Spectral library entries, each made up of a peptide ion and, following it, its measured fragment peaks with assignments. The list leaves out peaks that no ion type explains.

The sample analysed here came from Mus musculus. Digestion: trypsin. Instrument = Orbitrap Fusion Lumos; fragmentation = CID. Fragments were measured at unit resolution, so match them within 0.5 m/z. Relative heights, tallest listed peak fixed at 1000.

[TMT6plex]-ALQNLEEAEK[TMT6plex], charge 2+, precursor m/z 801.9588
301.14 | 383 b(1)
376.22 | 759 y(1)
414.27 | 394 b(2)
505.30 | 240 y(2)
542.23 | 292 b(3)
576.34 | 875 y(3)
656.37 | 434 b(4)
705.34 | 461 y(4)
769.52 | 534 b(5)
770.38 | 173 b(5) M+1
793.20 | 1000 precursor-H2O(2+)
834.37 | 584 y(5)
898.47 | 790 b(6)
947.48 | 435 y(6)
1027.57 | 746 b(7)
1043.54 | 118 y(7)-H2O
1061.48 | 719 y(7)
1098.58 | 401 b(8)
1099.49 | 152 b(8) M+1
1172.59 | 202 y(8)-NH3
1189.55 | 431 y(8)
1227.54 | 775 b(9)
1302.65 | 566 y(9)
ID confidence: very strong, 99%